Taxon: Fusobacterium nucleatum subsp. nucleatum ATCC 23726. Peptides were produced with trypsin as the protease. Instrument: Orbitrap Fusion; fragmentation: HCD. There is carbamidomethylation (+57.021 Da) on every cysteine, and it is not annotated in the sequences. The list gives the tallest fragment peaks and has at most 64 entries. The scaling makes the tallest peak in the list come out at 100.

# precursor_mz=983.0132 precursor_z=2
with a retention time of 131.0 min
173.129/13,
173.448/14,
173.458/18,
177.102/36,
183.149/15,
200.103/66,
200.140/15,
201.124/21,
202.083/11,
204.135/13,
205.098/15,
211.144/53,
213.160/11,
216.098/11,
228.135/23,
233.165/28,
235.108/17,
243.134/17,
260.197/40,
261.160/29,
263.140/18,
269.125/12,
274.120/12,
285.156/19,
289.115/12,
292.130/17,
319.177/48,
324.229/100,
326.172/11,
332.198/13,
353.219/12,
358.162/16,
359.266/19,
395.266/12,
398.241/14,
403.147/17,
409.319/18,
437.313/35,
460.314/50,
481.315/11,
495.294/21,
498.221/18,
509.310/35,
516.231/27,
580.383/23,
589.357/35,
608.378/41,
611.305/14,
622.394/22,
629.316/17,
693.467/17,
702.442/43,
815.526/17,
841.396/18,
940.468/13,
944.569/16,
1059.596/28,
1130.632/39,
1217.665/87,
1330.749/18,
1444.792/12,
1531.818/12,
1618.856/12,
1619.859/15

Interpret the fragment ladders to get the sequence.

For precursor m/z 983.0132 and charge 2+: neutral mass 1964.012 Da.

y series, C-terminal end first, starting from the mass of water plus a proton (19.018):
y2 260.197: +241.179 = a gap that fits K + L/I (order open)
y3 359.266: +99.069 = V
y4 460.314: +101.048 = T
y5 589.357: +129.043 = E
y6 702.442: +113.085 = L/I
y7 815.526: +113.084 = L/I
y8 944.569: +129.043 = E
y9 1059.596: +115.027 = D
y10 1130.632: +71.036 = A
y11 1217.665: +87.033 = S
y12 1330.749: +113.084 = L/I
y13 1444.792: +114.043 = N
y14 1531.818: +87.026 = S
y15 1618.856: +87.038 = S
From the final y ion to the full peptide (MH+): 346.16 = an unassigned stretch

From these steps alone: {346.16}SSNLSADELLETV{241.179}. I and L are not distinguished.

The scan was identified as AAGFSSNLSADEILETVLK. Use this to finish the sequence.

346.16 = AAGF (calculated 346.164)
241.179 = LK (calculated 241.179)
The peptide's calculated mass is 1964.010 Da.

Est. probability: 0.99
Fragment matches:
- b3, 200.103
- y2, 260.197
- int. GFS-18, 274.120
- int. SSN, 289.115
- int. GFS, 292.130
- int. DEI, 358.162
- y3, 359.266
- int. SADE, 403.147
- y4, 460.314
- y5, 589.357
- y6, 702.442
- y7, 815.526
- y8, 944.569
- y9, 1059.596
- y10, 1130.632
- y11, 1217.665
- y12, 1330.749
- y13, 1444.792
- y14, 1531.818
- y15, 1618.856
- y15 13C, 1619.859